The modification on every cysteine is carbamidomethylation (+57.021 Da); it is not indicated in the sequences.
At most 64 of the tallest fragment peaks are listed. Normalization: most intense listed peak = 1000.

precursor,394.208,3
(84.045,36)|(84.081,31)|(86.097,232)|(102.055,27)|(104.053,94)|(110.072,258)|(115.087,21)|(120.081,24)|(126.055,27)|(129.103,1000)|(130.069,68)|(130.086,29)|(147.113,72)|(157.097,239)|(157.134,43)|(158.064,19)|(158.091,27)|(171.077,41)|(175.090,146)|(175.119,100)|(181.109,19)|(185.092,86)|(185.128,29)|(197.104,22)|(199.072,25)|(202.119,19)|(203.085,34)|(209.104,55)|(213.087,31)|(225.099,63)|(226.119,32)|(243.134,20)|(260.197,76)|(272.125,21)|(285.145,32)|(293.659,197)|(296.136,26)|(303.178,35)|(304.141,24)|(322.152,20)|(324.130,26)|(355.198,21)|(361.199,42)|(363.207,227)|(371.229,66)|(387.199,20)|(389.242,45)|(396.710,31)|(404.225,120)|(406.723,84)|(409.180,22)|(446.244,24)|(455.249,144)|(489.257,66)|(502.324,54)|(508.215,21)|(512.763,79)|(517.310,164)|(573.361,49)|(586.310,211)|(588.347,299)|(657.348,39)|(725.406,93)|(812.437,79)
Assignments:
| m/z | ion |
|---|---|
| 175.119 | y1 +R |
| 303.178 | y3 +GA |
| 404.225 | y4 +T |
| 517.310 | y5 +I |
| 588.347 | y6 +A |
| 725.406 | y7 +H |
| 363.207 | y7^2 |
| 812.437 | y8 +S |
| 406.723 | y8^2 |
| 455.249 | y9^2 +P |
| 512.763 | y10^2 +D |
| 157.097 | b2 +GV |
| 272.125 | b3 +D |
| 158.091 | y1-NH3 |
| 387.199 | y4-NH3 |
| 446.244 | y9-H2O^2 |
| 129.103 | a2 |
| 157.134 | int. AI-CO |
| 181.109 | int. HA-CO |
| 185.092 | int. PS |
| 185.128 | int. AI |
| 197.104 | int. SH-CO |
| 209.104 | int. HA |
| 213.087 | int. DP |
| 225.099 | int. SH |
| 296.136 | int. SHA |
| 304.141 | int. PSH-H2O |
| 322.152 | int. PSH |
| 86.097 | imm. L/I |
| 110.072 | imm. H |
First choice: GVDPSHAITGAR
Confidence in the match: 99%
Runners-up: none close
Mods: none
Molecular formula: C49H81N17O17
Monoisotopic mass: 1179.5996 Da
Backbone bonds with an ion: 9 of 11
Observed mass: 1179.602 Da
Order not shown by the fragments: G1-V2, G10-A11

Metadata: Protease used: trypsin. Fragmentation type: HCD.